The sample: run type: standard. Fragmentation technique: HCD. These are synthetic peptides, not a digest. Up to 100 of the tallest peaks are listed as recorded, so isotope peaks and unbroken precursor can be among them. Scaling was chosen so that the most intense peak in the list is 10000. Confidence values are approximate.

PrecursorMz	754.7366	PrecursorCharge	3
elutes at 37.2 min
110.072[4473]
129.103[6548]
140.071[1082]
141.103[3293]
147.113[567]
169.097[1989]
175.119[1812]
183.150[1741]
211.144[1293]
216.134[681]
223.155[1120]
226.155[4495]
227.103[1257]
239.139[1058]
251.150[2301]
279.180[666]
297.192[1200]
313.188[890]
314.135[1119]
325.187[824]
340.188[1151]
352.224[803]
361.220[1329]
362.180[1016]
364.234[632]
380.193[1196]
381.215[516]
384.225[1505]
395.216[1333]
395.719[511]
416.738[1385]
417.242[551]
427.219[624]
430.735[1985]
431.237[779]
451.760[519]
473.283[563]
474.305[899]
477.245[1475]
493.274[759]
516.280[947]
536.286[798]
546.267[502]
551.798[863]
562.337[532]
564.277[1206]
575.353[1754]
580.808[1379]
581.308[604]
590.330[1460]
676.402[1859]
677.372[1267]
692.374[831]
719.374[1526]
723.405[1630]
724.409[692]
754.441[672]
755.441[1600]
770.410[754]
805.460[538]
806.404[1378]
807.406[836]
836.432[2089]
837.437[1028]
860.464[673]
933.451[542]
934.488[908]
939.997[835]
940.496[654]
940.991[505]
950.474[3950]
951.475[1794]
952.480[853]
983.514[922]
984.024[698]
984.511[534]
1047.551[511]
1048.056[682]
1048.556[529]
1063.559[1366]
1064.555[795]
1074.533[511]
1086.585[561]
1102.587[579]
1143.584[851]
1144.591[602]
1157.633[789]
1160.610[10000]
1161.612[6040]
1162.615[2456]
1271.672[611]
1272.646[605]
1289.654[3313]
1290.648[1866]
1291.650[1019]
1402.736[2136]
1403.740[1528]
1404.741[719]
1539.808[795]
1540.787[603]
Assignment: APKSPELHLEPLNC[Carbamidomethyl]TTISVR
Posterior probability: 99%
Share of listed intensity explained: 77%; Measured neutral mass: 2261.188 Da
Interpreted peaks: y1 +R 175.119, y3 +SV 361.220, y4 +I 474.305, y5 +T 575.353, y6 +T 676.402, y7 +C[Carbamidomethyl] 836.432, y8 +N 950.474, y9 +L 1063.559, y10 +P 1160.610, y10++ 580.808, y11 +E 1289.654, y12 +L 1402.736, y13 +H 1539.808, y13++ 770.410, y16++ +PEL 939.997, y17++ +S 983.514, y18++ +K 1047.551, b2 +AP 169.097, b3 +K 297.192, b4 +S 384.225, b7 +PEL 723.405, b8 +H 860.464, b8++ 430.735, b10 +LE 1102.587, b10++ 551.798, y8-NH3 933.451, y10-NH3 1143.584, b3-H2O 279.180, a2 141.103, int(PL-CO) 183.150, int(PL) 211.144, int(KS) 216.134, int(LH-CO) 223.155, int(PK) 226.155, int(PE) 227.103, int(LH) 251.150, int(PKS) 313.188, int(SPE) 314.135, int(PLN) 325.187, int(PEL) 340.188, int(ELH-H2O) 362.180, int(LHL) 364.234, int(ELH) 380.193, int(SPEL) 427.219, int(PELH) 477.245, int(ELHL) 493.274, int(PELHL) 590.330, int(PELHLE) 719.374, immonium H 110.072, b8++ 13C 431.237, y10++ 13C 581.308, b7 13C 724.409, y7 13C 837.437, y16++ 13C 940.496, y16++ 13C2 940.991, y8 13C 951.475, y8 13C2 952.480, y17++ 13C 984.024, y18++ 13C 1048.056, y18++ 13C2 1048.556, y9 13C 1064.555, y10-NH3 13C 1144.591, y10 13C 1161.612, y10 13C2 1162.615, y11 13C 1290.648, y11 13C2 1291.650, y12 13C 1403.740, y12 13C2 1404.741